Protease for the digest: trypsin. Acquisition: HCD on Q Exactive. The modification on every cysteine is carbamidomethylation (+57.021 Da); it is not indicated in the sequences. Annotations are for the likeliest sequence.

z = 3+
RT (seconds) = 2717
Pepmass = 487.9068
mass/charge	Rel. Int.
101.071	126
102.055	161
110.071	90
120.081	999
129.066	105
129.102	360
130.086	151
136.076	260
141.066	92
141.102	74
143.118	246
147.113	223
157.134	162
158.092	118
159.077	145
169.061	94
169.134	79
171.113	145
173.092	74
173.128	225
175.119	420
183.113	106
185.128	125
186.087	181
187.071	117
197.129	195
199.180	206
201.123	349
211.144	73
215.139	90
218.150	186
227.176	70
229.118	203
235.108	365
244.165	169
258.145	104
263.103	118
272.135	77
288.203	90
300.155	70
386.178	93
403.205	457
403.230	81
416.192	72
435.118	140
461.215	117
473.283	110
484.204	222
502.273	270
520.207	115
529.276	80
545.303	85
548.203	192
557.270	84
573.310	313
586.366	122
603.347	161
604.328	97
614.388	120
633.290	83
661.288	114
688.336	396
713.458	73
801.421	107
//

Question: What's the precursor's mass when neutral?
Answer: 1460.699 Da, which is the difference m/z − 1.00728 multiplied by 3.

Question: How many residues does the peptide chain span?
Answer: Length: 13 residues.

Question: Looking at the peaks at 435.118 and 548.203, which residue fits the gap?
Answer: Between the peaks lies a gap of 113.085, matching leucine or isoleucine (L/I), for which the residue mass is 113.084.

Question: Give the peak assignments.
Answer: 175.119 [y(1)], 403.205 [y(3)], 502.273 [y(4)], 573.310 [y(5)], 688.336 [y(6)], 801.421 [y(7)], 435.118 [b(4)], 548.203 [b(5)], 661.288 [b(6)], 158.092 [y(1)-NH3], 272.135 [y(2)-NH3], 386.178 [y(3)-NH3], 484.204 [b(5)-CH4SO], 520.207 [a(5)], 633.290 [a(6)], 300.155 [internal LDA]

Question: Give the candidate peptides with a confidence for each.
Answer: N[+0.9840]GDM[+15.9949]LILDAVNNR, almost certain